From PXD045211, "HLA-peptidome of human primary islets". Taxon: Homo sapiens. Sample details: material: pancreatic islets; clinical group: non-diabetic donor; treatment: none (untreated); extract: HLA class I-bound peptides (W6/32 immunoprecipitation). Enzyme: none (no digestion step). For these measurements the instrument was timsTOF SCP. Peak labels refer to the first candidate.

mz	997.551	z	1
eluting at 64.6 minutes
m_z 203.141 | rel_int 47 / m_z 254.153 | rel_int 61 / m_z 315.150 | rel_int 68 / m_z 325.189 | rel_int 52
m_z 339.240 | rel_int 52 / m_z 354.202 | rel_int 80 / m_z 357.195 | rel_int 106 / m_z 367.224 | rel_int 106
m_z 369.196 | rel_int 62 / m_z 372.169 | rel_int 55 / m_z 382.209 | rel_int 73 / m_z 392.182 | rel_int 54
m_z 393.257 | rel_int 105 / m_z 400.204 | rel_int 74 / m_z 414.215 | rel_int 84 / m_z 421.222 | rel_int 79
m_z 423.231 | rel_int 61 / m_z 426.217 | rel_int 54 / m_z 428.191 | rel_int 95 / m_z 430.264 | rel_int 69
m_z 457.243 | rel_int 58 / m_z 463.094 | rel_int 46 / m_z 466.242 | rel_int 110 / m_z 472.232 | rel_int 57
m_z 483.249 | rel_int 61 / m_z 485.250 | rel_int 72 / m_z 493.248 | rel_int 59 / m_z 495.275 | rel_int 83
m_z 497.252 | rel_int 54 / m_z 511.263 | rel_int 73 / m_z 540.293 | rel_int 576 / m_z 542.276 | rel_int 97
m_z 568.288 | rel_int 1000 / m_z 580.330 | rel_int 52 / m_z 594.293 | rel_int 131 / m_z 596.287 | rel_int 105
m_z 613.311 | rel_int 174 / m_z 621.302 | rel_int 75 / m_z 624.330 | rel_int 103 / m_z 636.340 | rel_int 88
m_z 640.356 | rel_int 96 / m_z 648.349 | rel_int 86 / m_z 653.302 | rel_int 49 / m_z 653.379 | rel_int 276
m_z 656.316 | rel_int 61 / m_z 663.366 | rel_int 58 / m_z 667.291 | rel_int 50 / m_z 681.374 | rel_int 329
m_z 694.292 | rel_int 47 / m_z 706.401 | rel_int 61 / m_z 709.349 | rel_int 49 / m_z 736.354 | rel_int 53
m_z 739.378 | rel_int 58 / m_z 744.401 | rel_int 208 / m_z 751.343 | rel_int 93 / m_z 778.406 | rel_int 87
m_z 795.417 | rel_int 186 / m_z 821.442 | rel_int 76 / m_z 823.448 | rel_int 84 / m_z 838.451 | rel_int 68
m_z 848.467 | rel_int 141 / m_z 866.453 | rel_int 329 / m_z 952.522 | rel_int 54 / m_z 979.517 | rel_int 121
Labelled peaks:
203.14	y2
254.15	b3
315.15	int AGW
325.19	b4
357.20	int GWI
382.21	b5
414.22	int WIN
430.26	y4
485.25	int WINA
511.26	int PVAGW
540.29	a6
568.29	b6
653.38	a7
663.37	b7-H2O
681.37	b7
744.40	y7
795.42	b8
838.45	a9
866.45	b9
Possible identities:
* GPVAGWINAL, firm
Modifications: none
Elemental formula: C47H72N12O12
Calculated mass: 996.5393 Da
Intensity explained: 52%
Bonds covered: 7 of 9
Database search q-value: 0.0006
Residues the ladder does not order: G1-V3